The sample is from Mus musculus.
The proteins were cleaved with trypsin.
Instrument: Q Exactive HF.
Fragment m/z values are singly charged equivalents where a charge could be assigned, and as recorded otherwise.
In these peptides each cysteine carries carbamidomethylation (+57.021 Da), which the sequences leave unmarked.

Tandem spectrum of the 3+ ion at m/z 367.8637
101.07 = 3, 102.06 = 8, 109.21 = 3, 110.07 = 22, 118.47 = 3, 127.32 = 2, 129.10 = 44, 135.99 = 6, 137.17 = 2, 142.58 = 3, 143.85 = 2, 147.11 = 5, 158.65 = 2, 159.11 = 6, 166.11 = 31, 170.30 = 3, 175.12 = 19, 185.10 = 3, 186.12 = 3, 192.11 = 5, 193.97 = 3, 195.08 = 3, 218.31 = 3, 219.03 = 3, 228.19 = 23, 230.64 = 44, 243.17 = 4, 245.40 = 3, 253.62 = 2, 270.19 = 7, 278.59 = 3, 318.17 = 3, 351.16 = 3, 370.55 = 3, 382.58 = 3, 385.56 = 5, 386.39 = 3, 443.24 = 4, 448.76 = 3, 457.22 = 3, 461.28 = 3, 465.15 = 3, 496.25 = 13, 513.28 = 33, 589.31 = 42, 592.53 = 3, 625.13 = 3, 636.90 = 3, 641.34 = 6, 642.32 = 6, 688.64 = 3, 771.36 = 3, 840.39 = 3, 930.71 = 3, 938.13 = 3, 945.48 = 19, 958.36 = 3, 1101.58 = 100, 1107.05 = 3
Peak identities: imm Q (101.07) | imm E (102.06) | y2²⁺ (166.11) | y1 (175.12) | y3²⁺ (230.64) | b2 (270.19) | y3-NH3 (443.24) | b4-NH3 (496.25) | b4 (513.28) | y4 (589.31) | b5 (642.32) | b6 (771.36) | y7 (945.48) | p (1101.58)
Possible peptides:
1) RLQDEERR: confident
Molecular formula: C43H76N18O16 | Precursor mass error: +0.5 ppm | Matched intensity: 60% | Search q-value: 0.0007 | Protein: Protein PRRC2C (Prrc2c, Q3TLH4) | Taxon: Mus musculus | Observed mass: 1100.569 Da